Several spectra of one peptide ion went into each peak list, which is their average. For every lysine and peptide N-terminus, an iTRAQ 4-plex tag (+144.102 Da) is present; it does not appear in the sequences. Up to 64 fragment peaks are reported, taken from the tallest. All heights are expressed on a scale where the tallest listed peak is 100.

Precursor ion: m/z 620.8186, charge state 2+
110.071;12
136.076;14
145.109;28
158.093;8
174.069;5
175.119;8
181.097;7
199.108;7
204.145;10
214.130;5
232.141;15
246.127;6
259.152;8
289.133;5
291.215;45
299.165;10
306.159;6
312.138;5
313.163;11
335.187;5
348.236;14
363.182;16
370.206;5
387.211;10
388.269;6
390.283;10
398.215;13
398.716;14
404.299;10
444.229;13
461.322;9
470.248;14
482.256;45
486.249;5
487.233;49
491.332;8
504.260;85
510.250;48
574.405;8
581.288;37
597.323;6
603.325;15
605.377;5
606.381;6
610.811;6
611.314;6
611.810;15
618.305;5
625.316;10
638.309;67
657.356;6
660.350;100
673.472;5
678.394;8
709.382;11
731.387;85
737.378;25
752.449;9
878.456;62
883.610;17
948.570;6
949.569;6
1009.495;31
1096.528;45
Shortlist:
* SMFAGVPTMR | confident
Molecular formula: C51[13C]3H89N14[15N]O14S2; Intensity explained: 66%; Order not shown by the fragments: P7-T8
Fragment annotation: {"145.109": "intact tag", "158.093": "y1-NH3", "175.119": "y1", "181.097": "internal PT-H2O", "199.108": "internal PT", "204.145": "a1", "232.141": "b1", "289.133": "y2-NH3", "306.159": "y2", "335.187": "a2", "363.182": "b2", "482.256": "a3", "486.249": "y4-H2O", "487.233": "y4-NH3", "504.260": "y4", "510.250": "b3", "581.288": "b4", "603.325": "y5", "611.810": "p-H2O^2+", "638.309": "b5", "660.350": "y6", "709.382": "a6", "731.387": "y7", "737.378": "b6", "878.456": "y8", "1009.495": "y9"}

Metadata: The sample derives from Plasmodium falciparum. Which fragmentation method? HCD.